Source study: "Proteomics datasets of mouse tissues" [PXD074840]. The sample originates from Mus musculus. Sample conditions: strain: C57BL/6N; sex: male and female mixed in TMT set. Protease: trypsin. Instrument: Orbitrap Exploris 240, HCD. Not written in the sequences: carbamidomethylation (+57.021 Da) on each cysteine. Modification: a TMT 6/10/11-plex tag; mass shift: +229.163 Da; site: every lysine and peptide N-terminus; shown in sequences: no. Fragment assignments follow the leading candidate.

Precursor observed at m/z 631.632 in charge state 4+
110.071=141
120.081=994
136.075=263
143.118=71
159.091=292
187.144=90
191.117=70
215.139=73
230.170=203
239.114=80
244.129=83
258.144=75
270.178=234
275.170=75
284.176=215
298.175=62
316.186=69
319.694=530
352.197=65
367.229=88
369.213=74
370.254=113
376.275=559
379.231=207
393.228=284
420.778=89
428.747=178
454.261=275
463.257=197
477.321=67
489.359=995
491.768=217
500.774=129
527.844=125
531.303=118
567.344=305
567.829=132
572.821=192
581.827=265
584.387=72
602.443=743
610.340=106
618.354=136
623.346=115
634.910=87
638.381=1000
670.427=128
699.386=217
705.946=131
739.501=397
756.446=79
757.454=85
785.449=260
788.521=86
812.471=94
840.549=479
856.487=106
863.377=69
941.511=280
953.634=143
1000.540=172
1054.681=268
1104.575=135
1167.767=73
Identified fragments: 376.275 is y1 +K | 489.359 is y2 +L | 602.443 is y3 +L | 739.501 is y4 +H | 370.254 is y4(2+) | 840.549 is y5 +T | 420.778 is y5(2+) | 953.634 is y6 +I | 477.321 is y6(2+) | 1054.681 is y7 +T | 527.844 is y7(2+) | 1167.767 is y8 +I | 584.387 is y8(2+) | 634.910 is y9(2+) +T | 670.427 is y10(2+) +A | 705.946 is y11(2+) +A | 367.229 is b1 +H | 454.261 is b2 +S | 567.344 is b3 +L | 284.176 is b3(2+) | 638.381 is b4 +A | 319.694 is b4(2+) | 785.449 is b5 +F | 393.228 is b5(2+) | 856.487 is b6 +A | 428.747 is b6(2+) | 1000.540 is b8 +SG | 500.774 is b8(2+) | 275.170 is b3-H2O(2+) | 463.257 is b7-H2O(2+) | 491.768 is b8-H2O(2+) | 757.454 is a5 | 187.144 is int. TI-CO | 215.139 is int. TI | 239.114 is int. TH | 244.129 is int. AAT | 258.144 is int. SGL | 298.175 is int. TIT-H2O | 316.186 is int. TIT | 352.197 is int. ITH | 110.071 is immonium H | 120.081 is immonium F | 230.170 is tag ion
Putative peptide: HSLAFASGLAATITITHLLK
Reliability: 99%
Explained intensity: 76%
Backbone bonds with an ion: 18 of 19
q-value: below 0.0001